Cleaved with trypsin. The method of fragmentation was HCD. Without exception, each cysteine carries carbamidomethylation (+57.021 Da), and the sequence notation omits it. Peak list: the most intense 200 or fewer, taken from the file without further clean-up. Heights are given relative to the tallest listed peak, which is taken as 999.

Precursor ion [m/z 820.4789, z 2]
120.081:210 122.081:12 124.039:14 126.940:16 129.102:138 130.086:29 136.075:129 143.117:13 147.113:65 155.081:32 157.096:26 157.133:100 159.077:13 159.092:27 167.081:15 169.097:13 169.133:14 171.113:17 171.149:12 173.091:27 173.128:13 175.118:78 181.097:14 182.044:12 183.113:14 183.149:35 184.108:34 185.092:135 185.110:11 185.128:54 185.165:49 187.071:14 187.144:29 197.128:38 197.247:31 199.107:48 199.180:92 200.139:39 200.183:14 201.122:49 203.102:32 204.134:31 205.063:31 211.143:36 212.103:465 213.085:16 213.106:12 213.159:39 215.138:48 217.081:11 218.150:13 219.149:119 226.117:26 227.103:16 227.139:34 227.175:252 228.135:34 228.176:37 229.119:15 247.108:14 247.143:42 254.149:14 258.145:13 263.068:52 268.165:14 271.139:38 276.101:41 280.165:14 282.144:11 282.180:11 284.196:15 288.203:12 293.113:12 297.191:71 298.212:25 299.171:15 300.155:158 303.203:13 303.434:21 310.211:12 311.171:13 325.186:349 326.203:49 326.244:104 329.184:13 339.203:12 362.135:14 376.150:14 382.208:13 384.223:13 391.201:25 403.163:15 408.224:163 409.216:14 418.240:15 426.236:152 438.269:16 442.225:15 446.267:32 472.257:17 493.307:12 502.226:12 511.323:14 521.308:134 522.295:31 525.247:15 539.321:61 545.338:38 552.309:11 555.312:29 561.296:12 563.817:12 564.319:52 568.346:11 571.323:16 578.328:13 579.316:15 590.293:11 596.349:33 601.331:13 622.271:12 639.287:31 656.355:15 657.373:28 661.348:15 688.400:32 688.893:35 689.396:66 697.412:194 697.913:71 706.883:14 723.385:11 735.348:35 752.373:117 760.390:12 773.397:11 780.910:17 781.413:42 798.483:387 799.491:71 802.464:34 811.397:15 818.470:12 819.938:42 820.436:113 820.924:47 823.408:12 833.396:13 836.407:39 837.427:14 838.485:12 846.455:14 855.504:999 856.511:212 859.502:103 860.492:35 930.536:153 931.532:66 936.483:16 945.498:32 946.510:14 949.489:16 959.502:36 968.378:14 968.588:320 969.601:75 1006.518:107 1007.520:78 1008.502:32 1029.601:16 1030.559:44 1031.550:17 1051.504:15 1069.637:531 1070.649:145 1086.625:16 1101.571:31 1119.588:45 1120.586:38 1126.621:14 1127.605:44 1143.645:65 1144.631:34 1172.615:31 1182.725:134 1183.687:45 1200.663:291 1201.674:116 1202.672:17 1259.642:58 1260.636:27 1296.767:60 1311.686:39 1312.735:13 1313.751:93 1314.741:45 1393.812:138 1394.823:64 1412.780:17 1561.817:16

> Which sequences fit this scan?
FVPNITIGPGVVSALR
Estimated probability: 0.99

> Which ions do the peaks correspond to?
{"855.504": "y9+", "1069.637": "y11+", "212.103": "internal GPG", "798.483": "y8+", "325.186": "internal PNI", "968.588": "y10+", "856.511": "y9+ isotope", "120.081": "Imm-F", "697.412": "y14++", "426.236": "internal PNIT", "1070.649": "y11+ isotope", "1393.812": "y14+", "1182.725": "y12+", "219.149": "a2+", "175.118": "y1+", "697.913": "y14++ isotope", "799.491": "y8+ isotope", "1394.823": "y14+ isotope", "539.321": "internal PNITI", "1296.767": "y13+", "247.143": "b2+", "545.338": "y5+", "688.893": "y14-NH3++", "446.267": "y4+", "688.400": "y14-H2O++", "571.323": "b5+", "268.165": "internal IGP", "254.149": "internal PGV", "311.171": "internal VPN", "258.145": "internal VSA", "329.184": "internal NIT", "213.106": "internal GPG isotope", "288.203": "y2+", "838.485": "y9-NH3+"}

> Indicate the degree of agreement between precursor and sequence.
-1.5 ppm, based on a calculated m/z of 820.4801.

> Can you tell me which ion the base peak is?
That's y9+ at m/z 855.504, in other words the last 9 residues (GPGVVSALR), charge 1+.

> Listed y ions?
y1, y2, y4, y5, y8, y9, y10, y11, y12, y13 and y14.

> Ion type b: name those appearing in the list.
b2 and b5.